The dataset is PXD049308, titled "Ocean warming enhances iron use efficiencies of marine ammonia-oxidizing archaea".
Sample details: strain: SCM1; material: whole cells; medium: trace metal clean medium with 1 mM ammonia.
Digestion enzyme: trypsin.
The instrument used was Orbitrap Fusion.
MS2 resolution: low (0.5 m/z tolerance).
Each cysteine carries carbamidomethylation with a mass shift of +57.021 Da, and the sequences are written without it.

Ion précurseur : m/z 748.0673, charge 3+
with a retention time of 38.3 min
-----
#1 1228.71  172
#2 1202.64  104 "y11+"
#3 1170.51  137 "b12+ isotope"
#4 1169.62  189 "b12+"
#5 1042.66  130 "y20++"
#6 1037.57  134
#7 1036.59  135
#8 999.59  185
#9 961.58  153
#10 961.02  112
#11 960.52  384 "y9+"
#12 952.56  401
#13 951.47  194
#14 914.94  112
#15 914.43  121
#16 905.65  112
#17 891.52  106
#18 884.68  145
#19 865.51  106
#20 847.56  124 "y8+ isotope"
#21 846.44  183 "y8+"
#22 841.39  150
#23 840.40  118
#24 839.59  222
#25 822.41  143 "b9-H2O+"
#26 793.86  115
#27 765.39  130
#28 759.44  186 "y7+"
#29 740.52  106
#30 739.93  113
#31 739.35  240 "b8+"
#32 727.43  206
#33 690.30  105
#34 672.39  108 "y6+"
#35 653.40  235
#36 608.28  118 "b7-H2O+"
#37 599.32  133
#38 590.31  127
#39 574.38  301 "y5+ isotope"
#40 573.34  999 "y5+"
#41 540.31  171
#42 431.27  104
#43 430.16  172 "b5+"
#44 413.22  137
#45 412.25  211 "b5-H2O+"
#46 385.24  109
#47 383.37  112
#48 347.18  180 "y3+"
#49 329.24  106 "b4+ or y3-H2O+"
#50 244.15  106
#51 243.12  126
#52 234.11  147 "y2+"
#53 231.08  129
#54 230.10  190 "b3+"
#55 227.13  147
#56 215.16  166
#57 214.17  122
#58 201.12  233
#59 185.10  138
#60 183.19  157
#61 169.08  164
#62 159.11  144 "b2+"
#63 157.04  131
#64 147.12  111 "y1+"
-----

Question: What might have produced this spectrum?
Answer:
- TGAVTPVLTAEELNSSVPELSK: secure

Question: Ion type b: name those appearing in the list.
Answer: b2, b3, b5, b8 and b12.

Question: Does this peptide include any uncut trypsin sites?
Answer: Zero missed sites.